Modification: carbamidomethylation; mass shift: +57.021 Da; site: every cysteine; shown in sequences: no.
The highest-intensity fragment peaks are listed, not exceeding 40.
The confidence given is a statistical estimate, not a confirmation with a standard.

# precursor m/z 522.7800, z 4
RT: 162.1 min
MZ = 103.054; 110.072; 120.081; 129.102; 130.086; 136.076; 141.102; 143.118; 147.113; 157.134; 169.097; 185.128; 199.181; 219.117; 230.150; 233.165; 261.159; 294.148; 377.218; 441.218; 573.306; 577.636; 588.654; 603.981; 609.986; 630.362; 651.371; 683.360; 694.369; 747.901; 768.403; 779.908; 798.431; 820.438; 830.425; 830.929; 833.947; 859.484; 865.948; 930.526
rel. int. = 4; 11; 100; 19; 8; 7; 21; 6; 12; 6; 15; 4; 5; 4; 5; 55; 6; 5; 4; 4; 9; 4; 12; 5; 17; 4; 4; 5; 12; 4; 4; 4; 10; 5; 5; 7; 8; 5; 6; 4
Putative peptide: FIPATGHSLRPLDIEFM(+15.99)K - 0.90
Mods: oxidation on M17
Calculated mass: 2087.0874 Da
Mass error: +1.7 ppm
Bonds covered: 7 of 17
Taxon: Homo sapiens
Observed mass: 2087.091 Da
Residues the ladder does not order: F1-I2, G6-E15
Labelled peaks: 110.072 is Imm-H | 120.081 is Imm-F | 129.102 is y1-H2O | 130.086 is y1-NH3 | 141.102 is int(PA-CO) | 147.113 is y1 | 169.097 is int(PA) | 230.150 is y2-CH4SO | 233.165 is a2 | 261.159 is b2 | 294.148 is y2 | 377.218 is y3-CH4SO | 441.218 is y3 | 577.636 is y15^3+ | 609.986 is y16^3+ | 694.369 is b13-H2O^2+ | 779.908 is y13^2+ | 798.431 is y14-CH4SO^2+ | 830.425 is y14^2+ | 830.929 is y14^2+ M+1 | 833.947 is y15-CH4SO^2+ | 865.948 is y15^2+

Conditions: The sample is from Homo sapiens. Recorded for this sample: material: formalin-fixed paraffin-embedded tumor tissue; clinical group: diffuse large B-cell lymphoma; mixed: patient tumor and super-SILAC cell line standard; extract: tryptic peptides, strong anion exchange fractionation. Precursors were fragmented using HCD.